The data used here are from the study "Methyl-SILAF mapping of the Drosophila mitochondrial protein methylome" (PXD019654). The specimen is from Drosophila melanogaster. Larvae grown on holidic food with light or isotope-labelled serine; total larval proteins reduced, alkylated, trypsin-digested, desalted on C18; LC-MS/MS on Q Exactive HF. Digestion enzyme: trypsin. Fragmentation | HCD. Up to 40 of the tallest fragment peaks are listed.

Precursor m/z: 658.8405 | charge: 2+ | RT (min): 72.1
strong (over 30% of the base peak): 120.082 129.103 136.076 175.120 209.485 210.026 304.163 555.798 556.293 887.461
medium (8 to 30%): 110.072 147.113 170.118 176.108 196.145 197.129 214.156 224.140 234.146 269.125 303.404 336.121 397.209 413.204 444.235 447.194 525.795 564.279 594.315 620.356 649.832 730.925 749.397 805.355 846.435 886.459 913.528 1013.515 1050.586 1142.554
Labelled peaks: 175.120 -> y1+ +R, 304.163 -> y2+ +E, 805.355 -> y7+, 594.315 -> y10++ +RLI, 1013.515 -> b9+, 1142.554 -> b10+ +E, 269.125 -> b2-NH3+, 649.832 -> parent-H2O++
Candidate: ERLIGMSPEER
Confidence in the match: 0.90
Mods: none | Monoisotopic mass: 1315.6554 Da | Mass error: +8.4 ppm | Bond coverage: 4 of 10 | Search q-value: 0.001 | Measured neutral mass: 1315.666 Da | Order not shown by the fragments: R2-I4, G5-E9